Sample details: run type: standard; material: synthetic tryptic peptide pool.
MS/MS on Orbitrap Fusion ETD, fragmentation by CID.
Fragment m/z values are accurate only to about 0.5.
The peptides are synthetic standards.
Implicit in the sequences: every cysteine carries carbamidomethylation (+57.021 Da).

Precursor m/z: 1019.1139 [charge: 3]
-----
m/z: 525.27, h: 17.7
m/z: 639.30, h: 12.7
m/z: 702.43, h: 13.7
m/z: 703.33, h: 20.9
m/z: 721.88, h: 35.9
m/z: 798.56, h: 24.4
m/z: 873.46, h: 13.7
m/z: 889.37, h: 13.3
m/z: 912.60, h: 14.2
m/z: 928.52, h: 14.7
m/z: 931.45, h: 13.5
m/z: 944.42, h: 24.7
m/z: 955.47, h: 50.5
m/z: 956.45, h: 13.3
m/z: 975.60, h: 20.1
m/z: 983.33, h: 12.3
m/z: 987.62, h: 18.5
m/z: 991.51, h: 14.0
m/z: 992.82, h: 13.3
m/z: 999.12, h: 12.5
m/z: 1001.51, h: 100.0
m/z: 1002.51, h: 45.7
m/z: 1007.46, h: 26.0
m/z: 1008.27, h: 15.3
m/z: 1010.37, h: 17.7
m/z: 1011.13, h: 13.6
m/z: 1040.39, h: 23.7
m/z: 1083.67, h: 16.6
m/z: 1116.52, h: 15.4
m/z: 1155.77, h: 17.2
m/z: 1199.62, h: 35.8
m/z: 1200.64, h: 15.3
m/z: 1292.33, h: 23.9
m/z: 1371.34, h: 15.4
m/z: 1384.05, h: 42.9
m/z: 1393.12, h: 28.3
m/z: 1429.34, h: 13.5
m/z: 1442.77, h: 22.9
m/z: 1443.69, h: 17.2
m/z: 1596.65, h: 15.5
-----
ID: QADGTWSGSSPHCIEPTQTSCENPGVPR
Confidence: very likely, 90%
Chemical formula: C125H191N39O47S2
Calculated monoisotopic mass: 3054.3196 Da
Error: +0.1 ppm
Cleavages seen: 10 of 27
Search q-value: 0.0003
Observed mass: 3054.320 Da
Order not fixed by the main ion series: Q1-T5, W6-S7, G8-S9, H12-E15, P16-Q18, T19-S20, C21-E22, P24-R28
Peak annotations:
y5: 525.27
y6: 639.30
y13²⁺: 721.88
b15-H2O²⁺: 798.56
b9-NH3: 873.46
y8: 928.52
y17²⁺: 991.51
y18²⁺: 1040.39
y19²⁺: 1083.67
y10: 1116.52
y21²⁺: 1155.77
y23²⁺: 1292.33
y25²⁺ or b13: 1371.34
b26-H2O²⁺ or b26-NH3²⁺: 1384.05
y13: 1442.77
y13 iso1: 1443.69